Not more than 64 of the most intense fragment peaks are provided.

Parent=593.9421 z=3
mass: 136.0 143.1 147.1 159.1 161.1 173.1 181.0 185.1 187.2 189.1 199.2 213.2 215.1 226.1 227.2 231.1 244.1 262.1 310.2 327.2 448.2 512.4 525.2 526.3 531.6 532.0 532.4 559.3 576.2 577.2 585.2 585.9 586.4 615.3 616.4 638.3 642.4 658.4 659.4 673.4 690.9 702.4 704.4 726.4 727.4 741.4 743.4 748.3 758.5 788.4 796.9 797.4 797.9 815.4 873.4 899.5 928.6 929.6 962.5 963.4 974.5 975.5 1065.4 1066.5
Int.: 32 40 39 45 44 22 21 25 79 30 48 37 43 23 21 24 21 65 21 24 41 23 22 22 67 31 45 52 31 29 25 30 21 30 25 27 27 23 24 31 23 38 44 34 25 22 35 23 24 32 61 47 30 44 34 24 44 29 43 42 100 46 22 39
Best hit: STPDNTVDYEGKYYK
Reliability: very high
Formula: C79H114N18O29; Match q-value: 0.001; Protein match: Luciferase family protein (Nmar_1109, A9A4M7); Position in protein: 147-161; Species: Nitrosopumilus maritimus; Precursor neutral mass: 1778.804 Da; Residues whose order the peaks leave open: S1-T2, D4-V7, D8-E10, G11-Y13
Fragment matches: 136.0 immonium Y, 147.1 y_1, 161.1 a_2, 189.1 b_2, 310.2 y_2, 531.6 y_13+++, 658.4 y_5, 748.3 y_12++, 796.9 y_13++, 1065.4 y_8

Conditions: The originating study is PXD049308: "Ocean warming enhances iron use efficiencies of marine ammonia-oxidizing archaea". Sampled organism(s): Nitrosopumilus maritimus SCM1. Conditions of this sample: strain: SCM1; material: whole cells; medium: trace metal clean medium with 1 mM ammonia. Protease: trypsin. The peptides were measured on Orbitrap Fusion. Fragment tolerance: 0.5 m/z.